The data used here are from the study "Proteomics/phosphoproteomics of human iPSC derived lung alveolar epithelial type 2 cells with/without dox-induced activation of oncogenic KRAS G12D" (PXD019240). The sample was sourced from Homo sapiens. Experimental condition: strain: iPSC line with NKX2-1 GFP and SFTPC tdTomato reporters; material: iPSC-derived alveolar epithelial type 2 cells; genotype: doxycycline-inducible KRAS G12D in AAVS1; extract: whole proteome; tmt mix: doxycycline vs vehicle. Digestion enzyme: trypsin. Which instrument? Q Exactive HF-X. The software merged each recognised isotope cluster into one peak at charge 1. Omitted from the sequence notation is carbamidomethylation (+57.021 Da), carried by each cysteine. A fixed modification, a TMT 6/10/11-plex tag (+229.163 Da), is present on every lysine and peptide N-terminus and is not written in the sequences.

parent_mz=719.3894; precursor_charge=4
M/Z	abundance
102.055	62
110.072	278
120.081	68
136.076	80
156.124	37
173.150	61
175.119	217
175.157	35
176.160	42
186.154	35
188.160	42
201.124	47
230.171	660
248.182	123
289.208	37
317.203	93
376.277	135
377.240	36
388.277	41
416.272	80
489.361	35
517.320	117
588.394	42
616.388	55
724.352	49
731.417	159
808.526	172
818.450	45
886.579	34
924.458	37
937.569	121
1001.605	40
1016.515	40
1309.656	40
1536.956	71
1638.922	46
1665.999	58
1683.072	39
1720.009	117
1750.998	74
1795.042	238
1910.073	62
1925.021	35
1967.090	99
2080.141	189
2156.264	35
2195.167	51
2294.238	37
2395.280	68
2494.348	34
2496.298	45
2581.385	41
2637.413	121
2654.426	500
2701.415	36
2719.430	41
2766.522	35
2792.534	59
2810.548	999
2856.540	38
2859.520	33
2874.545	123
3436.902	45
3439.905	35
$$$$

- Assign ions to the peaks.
  175.119 is y(1), 808.526 is y(4), 937.569 is y(5), 1536.956 is y(8), 1665.999 is y(9), 1795.042 is y(10), 1910.073 is y(11), 317.203 is b(1), 416.272 is b(2), 517.320 is b(3), 616.388 is b(4), 731.417 is b(5), 818.450 is b(6), 2080.141 is y(13)-CH4SO, 2195.167 is y(14)-CH4SO, 2294.238 is y(15)-CH4SO, 2395.280 is y(16)-CH4SO, 2494.348 is y(17)-CH4SO, 1016.515 is b(8)-CH4SO, 289.208 is a(1), 388.277 is a(2), 588.394 is a(4), 2874.545 is prec, 102.055 is Imm-E, 136.076 is Imm-Y, 230.171 is whole tag

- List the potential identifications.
  SVTVDSM[Oxidation]DEEKIEEYLKR
Estimated probability: 0.99

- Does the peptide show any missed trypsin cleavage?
  Missed cleavage count: 2; located after K11 and K17.